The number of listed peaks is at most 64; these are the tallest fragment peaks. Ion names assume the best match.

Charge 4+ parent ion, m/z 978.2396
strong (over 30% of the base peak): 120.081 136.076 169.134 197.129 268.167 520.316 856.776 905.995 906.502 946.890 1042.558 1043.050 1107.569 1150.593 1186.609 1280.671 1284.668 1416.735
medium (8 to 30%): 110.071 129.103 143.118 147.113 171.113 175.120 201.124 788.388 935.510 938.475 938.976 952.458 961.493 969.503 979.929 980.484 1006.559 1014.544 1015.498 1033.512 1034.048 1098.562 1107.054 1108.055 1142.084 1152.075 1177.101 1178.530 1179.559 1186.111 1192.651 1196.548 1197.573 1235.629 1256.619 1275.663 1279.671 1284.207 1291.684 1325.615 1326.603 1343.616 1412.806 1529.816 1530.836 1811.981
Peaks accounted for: {"y1 +K": 147.113, "y4 +PYL": 520.316, "y8": 935.510, "y9 +A": 1006.559, "y10 +W": 1192.651, "y11 +S": 1279.671, "y12 +H": 1416.735, "y13 +L": 1529.816, "y16^2 +PAL": 905.995, "y19^2 +GSE": 1042.558, "y20^2 +E": 1107.054, "y21^2 +S": 1150.593, "y22^2 +A": 1186.111, "y23^2 +V": 1235.629, "b2 +GL": 171.113, "b8": 788.388, "b12": 1196.548, "b13 +F": 1343.616, "y1-H2O": 129.103, "y19-NH3^2": 1034.048, "y20-NH3^2": 1098.562, "y21-NH3^2": 1142.084, "y22-H2O^2": 1177.101, "y24-NH3^2": 1275.663, "b12-H2O": 1178.530, "b13-H2O": 1325.615, "b13-NH3": 1326.603, "a2": 143.118, "internal-PV-CO": 169.134, "internal-PV": 197.129, "internal-SL": 201.124, "internal-PVA": 268.167, "immonium H": 110.071, "immonium F": 120.081, "immonium Y": 136.076, "y16^2 13C": 906.502, "y11 13C": 1280.671}
Top candidate: GLDSSSLQSGTYFPVASEGSEPALLHSWASAEKPYLK (prob. 0.99)
Chemical formula: C176H265N43O58
Monoisotopic mass: 3908.9109 Da
Share of listed intensity explained: 60%
Bonds covered: 18 of 36
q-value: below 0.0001
Species: Homo sapiens
Residues the ladder does not order: G1-L2, D3-Q8, S9-Y12, G19-E21, P22-L24, S30-K33, P34-L36

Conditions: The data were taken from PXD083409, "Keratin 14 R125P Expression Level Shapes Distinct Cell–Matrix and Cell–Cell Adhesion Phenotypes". In terms of species, the sample is from Homo sapiens. Conditions of this sample: material: integrin adhesion complexes from keratinocytes; time: 72 h culture; extract: DTBP-crosslinked integrin adhesion complex isolation, in-gel trypsin digestion. The protease used was trypsin. Spectra were acquired on Q Exactive HF.